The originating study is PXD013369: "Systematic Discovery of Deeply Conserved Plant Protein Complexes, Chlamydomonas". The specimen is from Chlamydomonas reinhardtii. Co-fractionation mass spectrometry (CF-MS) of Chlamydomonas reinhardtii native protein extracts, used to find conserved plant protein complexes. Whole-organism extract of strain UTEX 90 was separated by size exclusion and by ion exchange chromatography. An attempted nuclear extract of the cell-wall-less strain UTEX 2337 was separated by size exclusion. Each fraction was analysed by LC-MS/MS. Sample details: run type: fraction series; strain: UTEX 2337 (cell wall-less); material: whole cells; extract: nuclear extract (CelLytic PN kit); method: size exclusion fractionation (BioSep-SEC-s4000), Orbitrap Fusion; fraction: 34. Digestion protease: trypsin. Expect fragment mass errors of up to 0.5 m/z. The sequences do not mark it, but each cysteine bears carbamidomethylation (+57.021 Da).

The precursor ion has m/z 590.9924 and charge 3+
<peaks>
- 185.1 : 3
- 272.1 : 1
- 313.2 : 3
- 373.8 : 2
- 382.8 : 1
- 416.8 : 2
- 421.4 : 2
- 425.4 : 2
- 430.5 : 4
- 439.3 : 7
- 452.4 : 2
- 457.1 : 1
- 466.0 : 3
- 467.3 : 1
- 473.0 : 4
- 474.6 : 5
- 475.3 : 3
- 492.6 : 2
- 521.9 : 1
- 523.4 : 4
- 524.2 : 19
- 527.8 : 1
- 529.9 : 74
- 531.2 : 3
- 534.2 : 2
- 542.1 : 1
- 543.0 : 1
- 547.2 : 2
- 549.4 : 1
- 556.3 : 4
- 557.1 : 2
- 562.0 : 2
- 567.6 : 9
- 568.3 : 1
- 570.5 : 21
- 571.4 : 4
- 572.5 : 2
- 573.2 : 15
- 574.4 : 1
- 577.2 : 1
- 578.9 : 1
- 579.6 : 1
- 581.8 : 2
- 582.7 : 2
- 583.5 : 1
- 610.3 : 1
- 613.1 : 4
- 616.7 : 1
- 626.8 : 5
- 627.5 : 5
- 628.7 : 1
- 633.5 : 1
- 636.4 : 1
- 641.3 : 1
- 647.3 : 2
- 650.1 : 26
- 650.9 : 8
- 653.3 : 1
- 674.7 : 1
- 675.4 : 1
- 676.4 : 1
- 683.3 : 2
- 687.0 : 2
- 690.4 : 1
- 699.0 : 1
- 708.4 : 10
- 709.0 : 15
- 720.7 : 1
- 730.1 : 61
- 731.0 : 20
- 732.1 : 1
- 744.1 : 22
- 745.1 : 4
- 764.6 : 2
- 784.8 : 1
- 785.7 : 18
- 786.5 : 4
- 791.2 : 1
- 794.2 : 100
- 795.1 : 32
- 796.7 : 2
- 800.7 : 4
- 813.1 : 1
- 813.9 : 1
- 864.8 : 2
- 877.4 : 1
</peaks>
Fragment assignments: 570.5: y5 | 650.1: y11++ | 730.1: y12++ | 794.2: y13++ | 529.9: y13+++ | 567.6: y14+++ | 185.1: b2 | 313.2: b3 | 785.7: y13-NH3++ | 571.4: y5 isotope
Best candidate: ALQCPALNWFVVKPK
Estimated confidence: 99%
Formula: C84H131N21O19S
Theoretical neutral mass: 1769.9651 Da
Share of listed intensity explained: 53%
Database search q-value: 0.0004
Protein match: Pherophorin domain-containing protein (CHLRE_02g142650v5, A0A2K3E425)
Protein positions: 888-902
Species: Chlamydomonas reinhardtii
Observed mass: 1769.955 Da
Order taken from the database: P5-F10, V11-K15